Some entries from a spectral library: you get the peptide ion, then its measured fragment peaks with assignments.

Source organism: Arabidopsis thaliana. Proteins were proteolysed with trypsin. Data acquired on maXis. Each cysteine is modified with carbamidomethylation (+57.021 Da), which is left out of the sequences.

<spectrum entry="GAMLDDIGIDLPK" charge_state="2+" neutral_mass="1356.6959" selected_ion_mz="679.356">
<productMz>985.519 260.106 472.271 642.381 514.253 244.166 1098.595 755.465 344.144 644.390 1082.655 871.499 701.321 371.231 743.359 334.178 603.243 629.271 357.171 277.156 1101.608 292.634 360.158 438.281 557.234 386.202 399.227 244.089 429.247 870.501 475.268 215.087 286.141 601.322 626.333 934.464 516.278 912.545 442.224 598.353 424.257 612.273 441.197 328.167 681.421 727.466 712.356 474.147 401.171 357.251 488.217 687.377 585.352 279.150 474.192 635.359 660.270 393.206 209.134 596.296 242.149 445.211 301.165 727.418</productMz>
<height>1000 333 327 320 271 259 241 207 177 154 136 128 123 119 117 116 115 108 104 103 100 99 95 94 93 92 91 90 88 88 86 85 85 84 80 80 80 80 79 77 77 75 72 71 69 69 69 66 64 64 64 62 62 61 61 60 60 60 59 59 59 58 57 56</height>
<assignment>"y9" "b3" "y4" "y6" "" "y2" "y10" "y7" "int(LDD)" "" "" "" "" "" "" "" "b6" "" "" "" "" "" "int(MLD)" "" "" "" "" "" "" "y8" "" "" "int(DIG)" "" "" "" "" "" "" "" "" "" "" "" "" "" "" "" "" "y3" "b5" "" "" "" "" "" "" "" "" "" "" "" "" ""</assignment>
</spectrum>
Conf.: 99%

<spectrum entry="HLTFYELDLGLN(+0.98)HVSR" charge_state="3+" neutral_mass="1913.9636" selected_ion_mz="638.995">
<productMz>783.412 791.372 613.306 1019.483 498.278 251.150 499.269 444.280 726.385 1011.522 662.328 678.389 392.210 1034.564 344.200 298.174 896.493 801.872 361.219 550.276 921.488 293.113 832.918 637.352 352.193 223.156 1236.636 1189.577 307.156 621.315 779.371 213.156 399.224 448.750 911.484 221.130 412.254 1165.606 634.302 773.359 1028.500 1124.604 567.310 229.120 788.424 824.438 331.667 657.333 647.809 1253.657 290.156 358.160 262.151 266.113 644.321 482.259 767.354 439.178 408.671 500.227 730.361 974.532 710.371 837.410</productMz>
<height>1000 787 774 644 466 335 307 306 267 227 222 202 201 200 195 170 165 156 154 151 141 136 127 123 121 121 120 118 117 114 113 113 111 110 110 102 98 98 96 90 89 86 85 85 84 83 82 81 80 79 79 78 78 78 75 71 71 70 69 68 68 68 68 67</height>
<assignment>"y7" "b6" "y5" "b8" "y4" "b2" "b4" "" "y6" "y9" "b5" "" "y7^2" "" "" "" "y8" "" "y3" "" "" "int(YE)" "y14^2" "" "b3" "a2" "" "b10" "y5^2" "" "" "" "int(LDLG)" "y8^2" "" "" "" "" "" "b6-H2O" "" "y10" "" "int(LD)" "" "" "b5^2" "" "" "y11" "" "int(ELD)" "y2" "" "b5-H2O" "" "" "" "" "" "" "" "" ""</assignment>
</spectrum>
Conf.: 99%

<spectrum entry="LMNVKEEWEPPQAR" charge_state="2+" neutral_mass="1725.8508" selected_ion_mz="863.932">
<productMz>866.506 568.320 865.971 1141.514 866.372 844.432 861.467 856.445 697.371 854.923 1242.495 1159.544 592.279 1425.575 432.169 302.098 844.414 531.265 629.312 715.383 1133.555 400.169 827.940 359.179 1327.510 1128.467 884.447 824.907 527.279 821.416 788.343 1028.411 753.882 802.374 404.173 786.398 456.246 600.299 343.198 414.160 690.837 857.371 679.346 458.245 747.386 642.323 585.263 799.843 848.429 847.486 1096.483 780.918 649.278 548.241 717.241 817.350 892.420 1002.983 587.247 845.381 856.109 258.108 824.338 407.229</productMz>
<height>1000 782 323 287 279 233 216 210 184 175 165 163 143 129 127 127 124 123 121 117 113 109 106 105 104 101 101 100 98 95 93 91 91 91 90 89 89 88 87 87 86 86 85 83 82 81 80 80 80 78 77 76 74 73 73 73 72 72 71 69 69 69 67 66</height>
<assignment>"" "y5" "" "y9" "" "b7" "" "" "y6" "precursor-H2O^2" "" "b9" "" "" "" "" "" "" "" "b6" "" "" "" "b3" "" "" "" "" "" "" "" "" "" "" "" "" "" "" "" "" "" "" "y6-H2O" "b4" "" "" "" "" "" "" "" "" "" "" "" "" "" "" "" "" "" "" "" ""</assignment>
</spectrum>
Conf.: 99%